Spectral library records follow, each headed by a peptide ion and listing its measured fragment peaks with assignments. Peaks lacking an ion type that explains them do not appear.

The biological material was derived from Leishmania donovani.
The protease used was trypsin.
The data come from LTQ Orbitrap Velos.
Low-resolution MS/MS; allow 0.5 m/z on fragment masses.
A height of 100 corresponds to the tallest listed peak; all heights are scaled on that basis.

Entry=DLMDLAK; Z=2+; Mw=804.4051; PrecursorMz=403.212
#m/z,I(rel) [%],Ion
129.09,4,y1-H2O
147.04,3,y1
201.07,58,a2
218.14,5,y2
229.07,37,b2
331.21,7,y3
360.18,8,b3
446.41,21,y4
577.31,100,y5
641.38,3,b6-H2O
Reliability: highly likely

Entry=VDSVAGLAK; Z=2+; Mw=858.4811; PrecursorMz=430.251
#m/z,I(rel) [%],Ion
130.09,25,y1-NH3
147.09,40,y1
187.11,27,a2
197.06,8,b2-H2O
215.10,54,b2
218.13,10,y2
284.13,9,b3-H2O
302.12,11,b3
331.19,9,y3
383.15,35,b4-H2O
388.29,25,y4
401.23,11,b4
459.26,85,y5
558.38,24,y6
645.36,100,y7
713.32,72,b8
742.41,17,y8-H2O
760.45,19,y8
Reliability: almost certain

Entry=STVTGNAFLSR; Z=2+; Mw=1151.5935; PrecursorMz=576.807
#m/z,I(rel) [%],Ion
262.08,40,y2
375.31,60,y3
446.23,39,b5
522.35,100,y4
593.29,45,y5
614.41,47,b7-NH3
631.39,31,b7
764.47,89,y7
865.50,84,y8
891.52,28,b9
Reliability: almost certain